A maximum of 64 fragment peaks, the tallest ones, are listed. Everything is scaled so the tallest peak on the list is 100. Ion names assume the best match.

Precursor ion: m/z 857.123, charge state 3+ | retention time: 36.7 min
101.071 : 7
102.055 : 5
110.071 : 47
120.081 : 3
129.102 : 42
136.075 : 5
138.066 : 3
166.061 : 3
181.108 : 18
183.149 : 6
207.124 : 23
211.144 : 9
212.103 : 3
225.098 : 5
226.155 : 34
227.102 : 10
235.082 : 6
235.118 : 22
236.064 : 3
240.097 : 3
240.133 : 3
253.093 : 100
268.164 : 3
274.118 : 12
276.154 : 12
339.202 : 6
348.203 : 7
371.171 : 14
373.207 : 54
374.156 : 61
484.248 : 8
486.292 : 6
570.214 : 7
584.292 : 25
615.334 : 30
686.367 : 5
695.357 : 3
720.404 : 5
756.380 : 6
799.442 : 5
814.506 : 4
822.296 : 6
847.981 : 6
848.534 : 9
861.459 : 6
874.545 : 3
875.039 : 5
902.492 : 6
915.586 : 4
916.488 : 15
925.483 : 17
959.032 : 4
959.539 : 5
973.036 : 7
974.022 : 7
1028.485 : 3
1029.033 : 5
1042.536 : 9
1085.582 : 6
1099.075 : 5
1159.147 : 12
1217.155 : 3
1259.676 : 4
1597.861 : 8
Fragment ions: y2 +KE (276.154) | y3 +P (373.207) | y4 +I (486.292) | y6 +PH (720.404) | y15++ (874.545) | y20++ (1159.147) | b2 +HD (253.093) | b7 (822.296) | b13++ (756.380) | b15++ +PI (861.459) | b16++ +Q (925.483) | b17++ +P (974.022) | b18++ +H (1042.536) | b19++ +I (1099.075) | b2-H2O (235.082) | b16-H2O++ (916.488) | a2 (225.098) | internal-LP-CO (183.149) | internal-PH-CO (207.124) | internal-LP (211.144) | internal-PN (212.103) | internal-PK (226.155) | internal-PH (235.118) | internal-PIQ (339.202) | internal-PHI (348.203) | internal-PNEND (570.214) | imm. Q (101.071) | imm. E (102.055) | imm. H (110.071) | y15++ isotope (875.039)
Call: HDPNENDLPIRPIPIQPHIPKE - 90%
Modifications: none
Explained intensity: 58%
Cleavages seen: 9 of 21
Source protein: Uncharacterized protein LOC103510411 isoform X1 (LOC103510411, A0A1S4ED84)
Protein's organism: Diaphorina citri
Order taken from the database: H1-D2, P3-D7, L8-I13, P14-I15, K21-E22

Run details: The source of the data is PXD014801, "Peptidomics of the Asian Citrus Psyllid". Sample organism: Diaphorina citri. Prep note: protease digestion skipped. The instrument used was Orbitrap Fusion Lumos.